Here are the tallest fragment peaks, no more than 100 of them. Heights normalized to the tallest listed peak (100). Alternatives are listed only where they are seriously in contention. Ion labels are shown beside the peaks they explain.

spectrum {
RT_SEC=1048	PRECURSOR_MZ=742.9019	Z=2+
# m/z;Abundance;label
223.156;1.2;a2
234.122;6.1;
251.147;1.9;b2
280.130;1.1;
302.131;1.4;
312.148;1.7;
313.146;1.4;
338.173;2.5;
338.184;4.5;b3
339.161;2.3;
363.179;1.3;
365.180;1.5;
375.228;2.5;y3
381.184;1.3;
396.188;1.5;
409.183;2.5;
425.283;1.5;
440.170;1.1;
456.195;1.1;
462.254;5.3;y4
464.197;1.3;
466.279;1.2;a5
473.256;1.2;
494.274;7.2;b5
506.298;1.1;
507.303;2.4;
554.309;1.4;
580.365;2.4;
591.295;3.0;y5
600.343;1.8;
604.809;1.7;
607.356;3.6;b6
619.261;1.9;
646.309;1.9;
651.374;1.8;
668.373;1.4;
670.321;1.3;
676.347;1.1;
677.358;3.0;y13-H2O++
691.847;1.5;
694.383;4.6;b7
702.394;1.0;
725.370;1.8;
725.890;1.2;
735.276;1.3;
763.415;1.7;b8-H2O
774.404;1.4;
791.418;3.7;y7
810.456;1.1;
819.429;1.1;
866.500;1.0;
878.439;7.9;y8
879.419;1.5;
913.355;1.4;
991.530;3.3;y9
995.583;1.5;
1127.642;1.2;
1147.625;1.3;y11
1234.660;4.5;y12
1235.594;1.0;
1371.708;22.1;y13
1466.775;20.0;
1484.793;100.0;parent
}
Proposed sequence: IHSGVLSSIESDLK
Confidence: near certain, 99%
Formula: C64H109N17O23
Calculated mass: 1483.7882 Da
Error: +0.7 ppm
Cleavages seen: 9 of 13
Taxon: Saccharomyces cerevisiae
Order not fixed by the main ion series: G4-V5, S8-I9, D12-K14

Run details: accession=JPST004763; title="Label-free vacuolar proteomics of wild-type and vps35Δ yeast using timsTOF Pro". Source species: Saccharomyces cerevisiae. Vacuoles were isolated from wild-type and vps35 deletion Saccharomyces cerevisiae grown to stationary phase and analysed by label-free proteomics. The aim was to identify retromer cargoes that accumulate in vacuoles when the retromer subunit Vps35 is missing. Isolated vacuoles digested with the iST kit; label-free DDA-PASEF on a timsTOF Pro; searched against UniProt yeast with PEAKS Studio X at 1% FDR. Sample details: strain: BY4741; material: isolated vacuoles; genotype: vps35 deletion; time: stationary phase. Proteins were digested with trypsin. The mass spectrometer was timsTOF Pro.